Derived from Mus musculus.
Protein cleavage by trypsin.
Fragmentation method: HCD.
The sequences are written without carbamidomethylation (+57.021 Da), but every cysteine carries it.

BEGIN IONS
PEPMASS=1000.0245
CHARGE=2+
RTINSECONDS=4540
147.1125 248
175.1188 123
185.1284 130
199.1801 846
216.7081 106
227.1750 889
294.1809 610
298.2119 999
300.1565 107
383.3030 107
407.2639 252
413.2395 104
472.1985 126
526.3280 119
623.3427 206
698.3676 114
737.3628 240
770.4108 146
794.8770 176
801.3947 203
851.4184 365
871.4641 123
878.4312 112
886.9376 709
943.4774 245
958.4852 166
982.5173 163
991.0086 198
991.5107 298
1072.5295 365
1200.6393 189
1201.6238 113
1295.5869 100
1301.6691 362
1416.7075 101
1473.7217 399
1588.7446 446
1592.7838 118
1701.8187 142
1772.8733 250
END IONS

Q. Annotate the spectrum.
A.
y1 147.1125
y2 294.1809
y3 407.2639
y5 623.3427
y6 770.4108
y7 871.4641
y8 958.4852
y9 1072.5295
y10 1200.6393
y11 1301.6691
y12 1416.7075
y13 1473.7217
y13²⁺ 737.3628
y14 1588.7446
y14²⁺ 794.8770
y15 1701.8187
y15²⁺ 851.4184
y16 1772.8733
y16²⁺ 886.9376
y17²⁺ 943.4774
b2 227.1750
b3 298.2119
b5 526.3280
b7 698.3676
b15 1592.7838
y16-NH3²⁺ 878.4312
a2 199.1801
precursor-H2O²⁺ 991.0086
precursor-NH3²⁺ 991.5107
IA internal 185.1284
ALD internal 300.1565
IALD internal 413.2395

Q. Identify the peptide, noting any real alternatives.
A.
#1 IIALDGDTKNSTFSELFK (confident, 99%)

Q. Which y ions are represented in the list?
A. y1, y2, y3, y5, y6, y7, y8, y9, y10, y11, y12, y13, y14, y15, y16 and y17.

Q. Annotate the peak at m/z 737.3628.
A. m/z 737.3628 is assigned as y13²⁺, that is, the last 13 residues (GDTKNSTFSELFK), charge 2+.